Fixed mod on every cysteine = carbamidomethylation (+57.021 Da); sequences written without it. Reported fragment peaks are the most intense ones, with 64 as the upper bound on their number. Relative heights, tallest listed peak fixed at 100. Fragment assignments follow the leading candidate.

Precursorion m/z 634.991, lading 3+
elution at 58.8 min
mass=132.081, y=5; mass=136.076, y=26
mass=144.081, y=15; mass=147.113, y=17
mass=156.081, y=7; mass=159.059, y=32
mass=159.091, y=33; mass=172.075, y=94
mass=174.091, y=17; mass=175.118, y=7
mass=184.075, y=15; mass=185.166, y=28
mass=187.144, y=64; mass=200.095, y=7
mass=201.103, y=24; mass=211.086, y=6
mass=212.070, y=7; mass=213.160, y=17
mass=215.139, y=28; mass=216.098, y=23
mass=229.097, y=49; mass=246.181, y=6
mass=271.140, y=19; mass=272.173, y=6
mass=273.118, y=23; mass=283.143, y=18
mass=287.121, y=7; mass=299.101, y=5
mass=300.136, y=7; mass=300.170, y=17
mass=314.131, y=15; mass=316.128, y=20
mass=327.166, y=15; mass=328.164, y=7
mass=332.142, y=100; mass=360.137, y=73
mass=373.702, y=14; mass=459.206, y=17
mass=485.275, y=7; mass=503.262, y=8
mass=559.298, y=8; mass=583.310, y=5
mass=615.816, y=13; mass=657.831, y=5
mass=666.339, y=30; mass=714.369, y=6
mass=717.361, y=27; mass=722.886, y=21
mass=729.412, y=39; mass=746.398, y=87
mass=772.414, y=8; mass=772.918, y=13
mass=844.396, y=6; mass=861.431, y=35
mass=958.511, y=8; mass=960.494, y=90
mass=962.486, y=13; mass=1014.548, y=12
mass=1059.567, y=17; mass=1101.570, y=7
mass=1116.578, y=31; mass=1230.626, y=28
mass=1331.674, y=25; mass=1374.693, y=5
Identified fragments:
* 147.11 = y1
* 159.09 = imm. W
* 185.17 = int VL-CO
* 187.14 = int LT-CO
* 213.16 = int VL
* 215.14 = int LT
* 216.10 = int TN
* 246.18 = y2
* 271.14 = int NGV
* 273.12 = int TNG
* 332.14 = a2
* 360.14 = b2
* 373.70 = y6++
* 459.21 = b3
* 503.26 = y4
* 615.82 = y11++
* 657.83 = y12-NH3++
* 666.34 = y12++
* 714.37 = y13-NH3++
* 722.89 = y13++
* 746.40 = y6
* 772.41 = y14++
* 772.92 = y14++ iso1
* 844.40 = b7
* 861.43 = y7
* 960.49 = y8
* 1059.57 = y9
* 1116.58 = y10
* 1230.63 = y11
* 1331.67 = y12
Possible sequences:
#1 (+26.02)-M(+15.99)WVLTNGVVDSRPCVK, probability 70%
#2 (+26.02)-MW(+15.99)VLTNGVVDSRPCVK, probability 15%

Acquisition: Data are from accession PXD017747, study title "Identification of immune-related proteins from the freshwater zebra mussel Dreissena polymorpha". The sample was obtained from Dreissena polymorpha. Protease for the digest: trypsin. These spectra were measured on Q Exactive HF.